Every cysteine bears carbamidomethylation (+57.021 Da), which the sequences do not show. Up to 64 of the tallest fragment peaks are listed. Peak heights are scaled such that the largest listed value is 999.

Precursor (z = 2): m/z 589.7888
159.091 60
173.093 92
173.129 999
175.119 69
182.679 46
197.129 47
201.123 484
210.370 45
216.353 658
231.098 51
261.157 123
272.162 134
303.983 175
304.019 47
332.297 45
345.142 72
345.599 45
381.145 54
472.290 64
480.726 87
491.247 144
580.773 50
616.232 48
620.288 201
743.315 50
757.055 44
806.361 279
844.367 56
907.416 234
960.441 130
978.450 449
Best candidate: SLATWETENK
Match probability: 0.99
Chemical formula: C51H79N13O19 | Mass error: +1.3 ppm | Share of listed intensity explained: 71%
Annotated peaks: 261.157 y2+ +NK | 491.247 y4+ +TE | 620.288 y5+ +E | 806.361 y6+ +W | 907.416 y7+ +T | 978.450 y8+ +A | 201.123 b2+ +SL | 272.162 b3+ +A | 960.441 y8-H2O+ | 480.726 y8-H2O++ | 173.129 a2+ | 580.773 precursor-H2O++ | 173.093 int AT | 231.098 int ET | 345.142 int TEN | 159.091 imm. W

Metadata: Taxonomy: Danio rerio. Digest: trypsin. The instrument was Q Exactive HF, and the fragmentation method was HCD.